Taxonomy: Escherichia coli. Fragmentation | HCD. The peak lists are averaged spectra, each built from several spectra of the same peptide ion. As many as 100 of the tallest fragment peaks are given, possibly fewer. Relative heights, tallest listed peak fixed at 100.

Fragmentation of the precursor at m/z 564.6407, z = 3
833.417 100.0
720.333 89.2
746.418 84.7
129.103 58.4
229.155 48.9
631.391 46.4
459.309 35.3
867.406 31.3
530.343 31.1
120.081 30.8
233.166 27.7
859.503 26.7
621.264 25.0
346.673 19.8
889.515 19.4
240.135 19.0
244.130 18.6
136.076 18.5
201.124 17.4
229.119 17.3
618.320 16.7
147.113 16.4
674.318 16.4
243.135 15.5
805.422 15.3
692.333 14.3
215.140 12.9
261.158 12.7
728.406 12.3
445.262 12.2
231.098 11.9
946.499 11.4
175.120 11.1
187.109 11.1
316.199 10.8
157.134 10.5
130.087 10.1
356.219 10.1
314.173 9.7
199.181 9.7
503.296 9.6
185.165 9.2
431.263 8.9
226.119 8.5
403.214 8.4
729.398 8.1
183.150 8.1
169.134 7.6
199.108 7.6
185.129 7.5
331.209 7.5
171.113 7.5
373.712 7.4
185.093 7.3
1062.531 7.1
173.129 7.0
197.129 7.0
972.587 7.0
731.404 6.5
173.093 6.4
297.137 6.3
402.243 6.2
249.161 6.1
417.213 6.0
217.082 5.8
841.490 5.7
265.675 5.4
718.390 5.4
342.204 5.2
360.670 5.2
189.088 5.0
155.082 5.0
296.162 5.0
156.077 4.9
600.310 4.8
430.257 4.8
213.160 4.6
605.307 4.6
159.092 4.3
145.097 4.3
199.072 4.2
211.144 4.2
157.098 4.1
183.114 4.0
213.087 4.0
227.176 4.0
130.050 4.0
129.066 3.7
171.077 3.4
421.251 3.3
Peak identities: 147.113: y1 | 459.309: y4 | 530.343: y5 | 265.675: y5++ | 631.391: y6 | 316.199: y6++ | 746.418: y7 | 373.712: y7++ | 859.503: y8 | 430.257: y8++ | 972.587: y9 | 621.264: b5 | 720.333: b6 | 360.670: b6++ | 833.417: b7 | 417.213: b7++ | 946.499: b8 | 129.103: y1-H2O | 130.087: y1-NH3 | 728.406: y7-H2O | 841.490: y8-H2O | 421.251: y8-H2O++ | 156.077: b3-H2O++ | 692.333: a6 | 805.422: a7 | 129.066: internal AG | 145.097: internal TA-CO | 155.082: internal TA-H2O | 157.098: internal GV | 173.093: internal TA | 185.165: internal VL-CO | 189.088: internal DT-CO | 199.072: internal DT-H2O | 199.181: internal LI-CO | 201.124: internal ID-CO | 213.160: internal VL | 217.082: internal DT | 227.176: internal LI | 229.119: internal ID | 342.204: internal LID | 136.076: immonium Y | 729.398: y7-H2O isotope
Candidate sequences:
1. DGREYVLIDTAGVRK 99%
Modified residues: none; Theoretical neutral mass: 1690.9002 Da; From protein: GTPase Der (der, P0A6P5); Position in protein: 248-262; Species: Escherichia coli; Residues whose order the peaks leave open: D1-Y5, G12-R14